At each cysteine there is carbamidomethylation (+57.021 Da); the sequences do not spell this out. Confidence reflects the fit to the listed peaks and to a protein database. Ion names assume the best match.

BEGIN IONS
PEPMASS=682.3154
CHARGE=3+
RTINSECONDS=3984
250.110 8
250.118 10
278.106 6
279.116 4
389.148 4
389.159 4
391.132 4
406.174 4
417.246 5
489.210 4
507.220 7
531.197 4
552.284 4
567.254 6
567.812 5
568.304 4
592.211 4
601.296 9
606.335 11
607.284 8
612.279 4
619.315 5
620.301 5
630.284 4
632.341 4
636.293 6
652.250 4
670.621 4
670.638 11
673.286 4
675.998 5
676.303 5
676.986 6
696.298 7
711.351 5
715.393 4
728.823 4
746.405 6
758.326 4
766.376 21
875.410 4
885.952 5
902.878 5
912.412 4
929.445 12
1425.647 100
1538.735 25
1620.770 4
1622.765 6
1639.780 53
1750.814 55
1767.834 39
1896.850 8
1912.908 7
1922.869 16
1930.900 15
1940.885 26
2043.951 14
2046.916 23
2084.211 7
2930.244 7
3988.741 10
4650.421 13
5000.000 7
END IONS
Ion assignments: 417.246 -> y3 +IER, 619.315 -> y5 +SD, 766.376 -> y6 +F, 929.445 -> y7 +Y, 607.284 -> y9^2 +HF, 1425.647 -> y11 +PD, 1538.735 -> y12 +L, 1639.780 -> y13 +T, 1767.834 -> y14 +Q, 1930.900 -> y15 +Y, 406.174 -> b3 +NYQ, 507.220 -> b4 +T, 620.301 -> b5 +L, 601.296 -> y5-H2O, 912.412 -> y7-NH3, 1622.765 -> y13-NH3, 1750.814 -> y14-NH3, 875.410 -> y14-H2O^2, 1912.908 -> y15-H2O, 389.148 -> b3-NH3, 489.210 -> b4-H2O, 250.118 -> a2
Candidate: NYQTLPDHFYFSDIER, near certain
PTMs: none
Theoretical neutral mass: 2043.9327 Da
Error: -4.0 ppm
Cleavages seen: 10 of 15
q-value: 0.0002
Observed mass: 2043.924 Da

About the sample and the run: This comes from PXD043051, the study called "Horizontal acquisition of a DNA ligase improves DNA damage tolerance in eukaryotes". The sample under study is from Adineta vaga. Conditions of this sample: material: whole animal soluble protein extract. The digest was prepared with trypsin. Spectrometer: timsTOF Pro.